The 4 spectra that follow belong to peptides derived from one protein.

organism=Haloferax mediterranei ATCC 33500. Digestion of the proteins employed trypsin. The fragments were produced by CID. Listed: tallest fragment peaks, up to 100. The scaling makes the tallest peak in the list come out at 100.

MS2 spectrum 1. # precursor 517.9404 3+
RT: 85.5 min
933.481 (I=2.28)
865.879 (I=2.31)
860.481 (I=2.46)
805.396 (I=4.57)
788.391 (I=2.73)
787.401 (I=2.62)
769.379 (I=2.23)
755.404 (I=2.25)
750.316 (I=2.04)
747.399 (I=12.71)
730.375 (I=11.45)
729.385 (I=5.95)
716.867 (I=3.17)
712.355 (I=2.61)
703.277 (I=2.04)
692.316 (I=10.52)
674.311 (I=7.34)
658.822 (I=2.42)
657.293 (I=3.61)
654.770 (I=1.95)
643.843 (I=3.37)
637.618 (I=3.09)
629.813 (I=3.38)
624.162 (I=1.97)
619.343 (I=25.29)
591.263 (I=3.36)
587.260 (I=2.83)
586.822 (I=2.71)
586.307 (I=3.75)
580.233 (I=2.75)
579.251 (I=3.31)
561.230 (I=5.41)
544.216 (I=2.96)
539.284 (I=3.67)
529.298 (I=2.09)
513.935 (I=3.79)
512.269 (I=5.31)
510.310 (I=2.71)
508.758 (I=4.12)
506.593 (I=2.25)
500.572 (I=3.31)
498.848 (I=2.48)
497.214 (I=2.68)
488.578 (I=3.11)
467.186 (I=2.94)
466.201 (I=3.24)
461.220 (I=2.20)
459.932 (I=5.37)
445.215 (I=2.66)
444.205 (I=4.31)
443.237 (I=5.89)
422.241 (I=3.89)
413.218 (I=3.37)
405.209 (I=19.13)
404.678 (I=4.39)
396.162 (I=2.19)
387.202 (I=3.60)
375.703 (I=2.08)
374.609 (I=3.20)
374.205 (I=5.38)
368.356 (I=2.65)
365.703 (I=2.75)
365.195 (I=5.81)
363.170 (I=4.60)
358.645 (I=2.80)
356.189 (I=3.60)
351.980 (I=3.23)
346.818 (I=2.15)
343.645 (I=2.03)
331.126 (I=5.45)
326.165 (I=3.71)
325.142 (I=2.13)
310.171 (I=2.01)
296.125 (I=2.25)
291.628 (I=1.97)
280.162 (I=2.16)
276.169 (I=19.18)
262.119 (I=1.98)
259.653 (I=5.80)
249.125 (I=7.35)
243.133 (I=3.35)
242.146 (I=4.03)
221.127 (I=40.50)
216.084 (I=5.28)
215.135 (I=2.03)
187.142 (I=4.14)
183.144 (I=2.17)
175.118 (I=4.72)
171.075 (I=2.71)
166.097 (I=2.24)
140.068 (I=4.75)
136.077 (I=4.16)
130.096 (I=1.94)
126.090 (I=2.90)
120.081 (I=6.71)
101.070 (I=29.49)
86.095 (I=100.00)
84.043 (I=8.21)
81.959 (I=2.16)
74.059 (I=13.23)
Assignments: 175.118 (y1+) | 276.169 (y2+) | 405.209 (y3+) | 259.653 (y4++) | 619.343 (y5+) | 310.171 (y5++) | 747.399 (y6+) | 374.205 (y6++) | 860.481 (y7+) | 249.125 (b2+) | 363.170 (b3+) | 579.251 (b5+) | 692.316 (b6+) | 805.396 (b7+) | 933.481 (b8+) | 387.202 (y3-H2O+) | 729.385 (y6-H2O+) | 730.375 (y6-NH3+) | 365.195 (y6-H2O++) | 586.822 (y10-NH3++) | 643.843 (y11-NH3++) | 716.867 (y12-H2O++) | 561.230 (b5-H2O+) | 674.311 (b6-H2O+) | 787.401 (b7-H2O+) | 788.391 (b7-NH3+) | 74.059 (a1+) | 221.127 (a2+) | 512.269 (precursor-NH3+++) | 243.133 (internal-LE) | 262.119 (internal-FN) | 331.126 (internal-NTD) | 84.043 (imm. E-H2O) | 86.095 (imm. L/I) | 101.070 (imm. Q) | 120.081 (imm. F)
Best match: TFNTDLLQTLETR (confidence 99%)

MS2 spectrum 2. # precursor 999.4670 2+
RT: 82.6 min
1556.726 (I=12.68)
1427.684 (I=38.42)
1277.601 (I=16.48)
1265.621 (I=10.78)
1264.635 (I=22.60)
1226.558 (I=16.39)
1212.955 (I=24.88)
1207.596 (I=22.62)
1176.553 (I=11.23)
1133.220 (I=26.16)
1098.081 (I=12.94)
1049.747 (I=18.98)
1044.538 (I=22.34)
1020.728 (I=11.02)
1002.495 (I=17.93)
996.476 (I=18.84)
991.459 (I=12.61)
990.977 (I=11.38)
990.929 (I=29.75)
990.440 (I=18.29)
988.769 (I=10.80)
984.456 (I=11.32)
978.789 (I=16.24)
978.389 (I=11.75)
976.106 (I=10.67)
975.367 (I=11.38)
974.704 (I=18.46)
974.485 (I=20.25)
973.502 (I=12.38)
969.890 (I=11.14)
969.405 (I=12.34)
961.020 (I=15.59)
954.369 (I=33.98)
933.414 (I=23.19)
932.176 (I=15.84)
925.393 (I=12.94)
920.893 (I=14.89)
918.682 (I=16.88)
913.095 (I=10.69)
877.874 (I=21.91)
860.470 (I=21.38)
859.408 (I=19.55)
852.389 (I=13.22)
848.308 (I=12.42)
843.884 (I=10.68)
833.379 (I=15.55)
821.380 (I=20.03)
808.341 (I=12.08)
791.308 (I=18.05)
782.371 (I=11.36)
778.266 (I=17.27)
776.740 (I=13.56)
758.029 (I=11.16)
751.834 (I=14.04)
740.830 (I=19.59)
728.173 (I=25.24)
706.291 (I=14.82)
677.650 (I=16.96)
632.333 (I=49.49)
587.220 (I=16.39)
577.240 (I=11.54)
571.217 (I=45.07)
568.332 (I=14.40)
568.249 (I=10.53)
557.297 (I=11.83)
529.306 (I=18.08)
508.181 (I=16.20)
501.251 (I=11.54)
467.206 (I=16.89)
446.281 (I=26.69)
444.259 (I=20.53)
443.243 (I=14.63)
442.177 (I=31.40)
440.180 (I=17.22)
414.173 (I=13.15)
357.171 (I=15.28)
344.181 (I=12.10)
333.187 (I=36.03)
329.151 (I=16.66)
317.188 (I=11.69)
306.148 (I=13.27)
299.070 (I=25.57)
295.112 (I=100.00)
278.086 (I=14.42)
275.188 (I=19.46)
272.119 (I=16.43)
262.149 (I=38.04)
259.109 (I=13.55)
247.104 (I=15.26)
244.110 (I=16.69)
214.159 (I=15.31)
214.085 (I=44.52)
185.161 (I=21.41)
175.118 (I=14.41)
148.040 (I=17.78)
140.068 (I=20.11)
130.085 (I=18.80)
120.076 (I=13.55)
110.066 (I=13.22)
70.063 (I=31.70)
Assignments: 175.118 (y1+) | 262.149 (y2+) | 333.187 (y3+) | 632.333 (y6+) | 973.502 (y9+) | 1044.538 (y10+) | 1207.596 (y11+) | 1264.635 (y12+) | 1427.684 (y13+) | 1556.726 (y14+) | 852.389 (y15++) | 295.112 (b2+) | 442.177 (b3+) | 571.217 (b4+) | 791.308 (b6+) | 954.369 (b7+) | 557.297 (y5-H2O+) | 843.884 (y15-NH3++) | 990.440 (precursor-H2O++) | 990.929 (precursor-NH3++) | 440.180 (internal-FEY)
Best match: FM(+15.99)FEYGYANNLGELASR (confidence 99%)

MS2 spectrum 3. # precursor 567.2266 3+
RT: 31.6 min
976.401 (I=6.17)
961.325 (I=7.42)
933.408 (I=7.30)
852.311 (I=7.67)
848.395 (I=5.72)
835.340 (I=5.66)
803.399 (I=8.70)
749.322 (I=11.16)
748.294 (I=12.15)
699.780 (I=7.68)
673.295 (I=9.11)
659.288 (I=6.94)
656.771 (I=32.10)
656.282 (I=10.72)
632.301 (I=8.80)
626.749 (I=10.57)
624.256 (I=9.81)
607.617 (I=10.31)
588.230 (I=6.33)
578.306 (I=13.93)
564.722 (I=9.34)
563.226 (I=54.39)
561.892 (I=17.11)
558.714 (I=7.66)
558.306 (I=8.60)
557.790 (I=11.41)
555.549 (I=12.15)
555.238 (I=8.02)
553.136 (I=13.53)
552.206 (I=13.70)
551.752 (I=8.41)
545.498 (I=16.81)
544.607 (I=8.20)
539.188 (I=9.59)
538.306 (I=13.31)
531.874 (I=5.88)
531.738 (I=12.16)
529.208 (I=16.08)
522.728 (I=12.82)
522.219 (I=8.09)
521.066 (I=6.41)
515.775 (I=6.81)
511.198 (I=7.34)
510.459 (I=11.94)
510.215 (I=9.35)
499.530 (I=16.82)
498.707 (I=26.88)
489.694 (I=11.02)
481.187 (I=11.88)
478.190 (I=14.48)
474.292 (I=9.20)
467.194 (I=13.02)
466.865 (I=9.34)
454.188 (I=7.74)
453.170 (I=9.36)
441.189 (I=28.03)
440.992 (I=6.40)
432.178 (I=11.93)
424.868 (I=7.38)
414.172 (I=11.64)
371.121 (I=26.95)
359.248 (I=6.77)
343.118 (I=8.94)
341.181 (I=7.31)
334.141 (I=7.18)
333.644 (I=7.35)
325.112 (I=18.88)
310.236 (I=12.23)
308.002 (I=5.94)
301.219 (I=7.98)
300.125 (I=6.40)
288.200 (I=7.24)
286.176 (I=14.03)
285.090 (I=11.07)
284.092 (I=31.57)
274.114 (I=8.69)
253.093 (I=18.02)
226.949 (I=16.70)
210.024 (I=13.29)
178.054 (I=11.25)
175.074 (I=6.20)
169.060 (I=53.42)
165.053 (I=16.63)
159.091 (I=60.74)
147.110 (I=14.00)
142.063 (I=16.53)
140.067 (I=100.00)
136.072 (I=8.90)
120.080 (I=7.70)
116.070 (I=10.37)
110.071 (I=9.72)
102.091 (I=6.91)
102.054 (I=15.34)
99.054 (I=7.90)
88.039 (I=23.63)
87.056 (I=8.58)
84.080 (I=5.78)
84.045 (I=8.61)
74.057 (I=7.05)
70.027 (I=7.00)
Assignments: 147.110 (y1+) | 510.215 (y4+) | 673.295 (y5+) | 441.189 (y7++) | 498.707 (y8++) | 563.226 (y9++) | 656.282 (y10++) | 699.780 (y11++) | 432.178 (y7-H2O++) | 489.694 (y8-H2O++) | 748.294 (y12-H2O++) | 169.060 (b2-H2O+) | 284.092 (b3-H2O+) | 371.121 (b4-H2O+) | 102.054 (a1+) | 453.170 (internal-EDHA) | 84.045 (imm. E-H2O) | 84.080 (imm. K-NH3) | 88.039 (imm. D) | 110.071 (imm. H) | 136.072 (imm. Y) | 159.091 (imm. W)
Best match: EGDSWEDHAYDTM(+15.99)K (confidence 99%)

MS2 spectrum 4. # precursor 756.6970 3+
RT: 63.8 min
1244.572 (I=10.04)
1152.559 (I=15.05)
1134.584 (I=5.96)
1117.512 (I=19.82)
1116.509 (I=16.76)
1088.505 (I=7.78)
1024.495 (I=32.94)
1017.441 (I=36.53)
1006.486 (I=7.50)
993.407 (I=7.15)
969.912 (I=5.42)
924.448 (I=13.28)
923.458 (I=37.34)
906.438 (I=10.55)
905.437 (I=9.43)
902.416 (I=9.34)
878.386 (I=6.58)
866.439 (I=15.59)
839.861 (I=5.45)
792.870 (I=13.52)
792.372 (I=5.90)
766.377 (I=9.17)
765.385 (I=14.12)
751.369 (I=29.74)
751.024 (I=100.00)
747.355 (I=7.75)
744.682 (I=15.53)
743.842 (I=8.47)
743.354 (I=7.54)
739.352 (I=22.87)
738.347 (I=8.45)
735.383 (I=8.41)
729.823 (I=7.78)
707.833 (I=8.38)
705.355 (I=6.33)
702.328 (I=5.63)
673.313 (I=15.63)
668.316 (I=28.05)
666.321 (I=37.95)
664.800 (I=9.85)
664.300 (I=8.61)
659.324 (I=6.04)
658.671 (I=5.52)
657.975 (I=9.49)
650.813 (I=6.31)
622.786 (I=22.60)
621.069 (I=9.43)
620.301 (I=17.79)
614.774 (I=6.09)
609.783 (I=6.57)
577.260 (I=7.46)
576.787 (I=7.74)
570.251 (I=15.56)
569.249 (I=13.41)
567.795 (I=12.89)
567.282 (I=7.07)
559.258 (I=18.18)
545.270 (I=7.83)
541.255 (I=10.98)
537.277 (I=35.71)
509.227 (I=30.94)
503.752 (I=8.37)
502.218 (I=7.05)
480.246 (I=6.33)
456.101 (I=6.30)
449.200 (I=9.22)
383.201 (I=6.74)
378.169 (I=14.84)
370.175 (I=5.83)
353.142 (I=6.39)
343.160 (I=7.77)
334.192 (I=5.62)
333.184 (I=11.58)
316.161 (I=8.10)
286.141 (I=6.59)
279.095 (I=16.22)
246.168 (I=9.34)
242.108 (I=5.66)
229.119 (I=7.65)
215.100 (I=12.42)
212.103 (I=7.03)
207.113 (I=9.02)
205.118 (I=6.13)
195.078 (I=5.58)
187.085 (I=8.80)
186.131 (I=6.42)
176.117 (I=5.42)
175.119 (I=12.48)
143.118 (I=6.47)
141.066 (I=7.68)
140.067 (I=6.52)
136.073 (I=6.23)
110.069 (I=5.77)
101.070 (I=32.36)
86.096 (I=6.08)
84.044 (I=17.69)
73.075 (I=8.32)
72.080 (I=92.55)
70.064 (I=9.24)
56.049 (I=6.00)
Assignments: 175.119 (y1+) | 333.184 (y3+) | 537.277 (y5+) | 666.321 (y6+) | 765.385 (y7+) | 383.201 (y7++) | 866.439 (y8+) | 923.458 (y9+) | 1024.495 (y10+) | 1152.559 (y11+) | 576.787 (y11++) | 569.249 (b5+) | 668.316 (b6+) | 739.352 (b7+) | 370.175 (b7++) | 902.416 (b8+) | 1017.441 (b9+) | 509.227 (b9++) | 1116.509 (b10+) | 1244.572 (b11+) | 622.786 (b11++) | 673.313 (b12++) | 316.161 (y3-NH3+) | 905.437 (y9-H2O+) | 906.438 (y9-NH3+) | 1006.486 (y10-H2O+) | 503.752 (y10-H2O++) | 792.372 (y15-NH3++) | 664.300 (b12-H2O++) | 664.800 (b12-NH3++) | 743.842 (b14-NH3++) | 792.870 (b15-H2O++) | 541.255 (a5+) | 751.024 (precursor-NH3+++) | 229.119 (internal-VE) | 279.095 (internal-YD) | 286.141 (internal-VEG) | 343.160 (internal-DVQ) | 449.200 (internal-VAYD) | 72.080 (imm. V) | 84.044 (imm. E-H2O) | 86.096 (imm. L/I) | 101.070 (imm. Q) | 110.069 (imm. H) | 136.073 (imm. Y) | 1117.512 (b10+ isotope)
Best match: TC(+57.02)HGIVAYDVQTGTVEGFSAR (confidence 99%)

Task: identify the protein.
succinate dehydrogenase (sdhA, I3R8D5).

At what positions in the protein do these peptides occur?
EGDSWEDHAYDTMK (55-68), TCHGIVAYDVQTGTVEGFSAR (168-188), FMFEYGYANNLGELASR (265-281), TFNTDLLQTLETR (531-543).

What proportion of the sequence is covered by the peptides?
Covered residues: 65/615 (11%).